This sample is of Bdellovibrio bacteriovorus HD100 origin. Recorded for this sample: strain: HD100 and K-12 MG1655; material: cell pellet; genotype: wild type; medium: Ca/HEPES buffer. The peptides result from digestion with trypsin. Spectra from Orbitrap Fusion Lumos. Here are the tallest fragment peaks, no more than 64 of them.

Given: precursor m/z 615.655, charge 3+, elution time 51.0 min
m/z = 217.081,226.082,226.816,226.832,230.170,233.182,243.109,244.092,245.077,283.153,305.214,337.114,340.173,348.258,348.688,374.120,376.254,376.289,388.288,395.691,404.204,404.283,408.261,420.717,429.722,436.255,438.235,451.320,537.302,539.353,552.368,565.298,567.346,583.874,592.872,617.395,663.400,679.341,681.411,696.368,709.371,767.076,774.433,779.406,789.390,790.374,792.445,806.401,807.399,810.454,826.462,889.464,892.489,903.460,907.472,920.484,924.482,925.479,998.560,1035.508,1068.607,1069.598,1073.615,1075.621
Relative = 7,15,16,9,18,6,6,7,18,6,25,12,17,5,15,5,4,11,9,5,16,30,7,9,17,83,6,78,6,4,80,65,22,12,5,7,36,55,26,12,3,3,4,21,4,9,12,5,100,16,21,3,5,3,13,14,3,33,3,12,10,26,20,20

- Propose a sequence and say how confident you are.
  [TMTpro]-MENQIDEETK[TMTpro], 99%

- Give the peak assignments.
  217.08  int DE-CO
226.08  int EN-H2O
243.11  int NQ
244.09  int EN
245.08  int DE
305.21  intact tag
374.12  int DEE
408.26  a1
436.26  b1
451.32  y1
537.30  a2
552.37  y2
565.30  b2
663.40  y3-H2O
679.34  b3
681.41  y3
779.41  a4
789.39  b4-H2O
790.37  b4-NH3
792.45  y4-H2O
807.40  b4
810.45  y4
892.49  a5
903.46  b5-NH3
907.47  y5-H2O
920.48  b5
925.48  y5
1035.51  b6

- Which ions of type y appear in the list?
  y1, y2, y3, y4 and y5.

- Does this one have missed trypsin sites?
  No.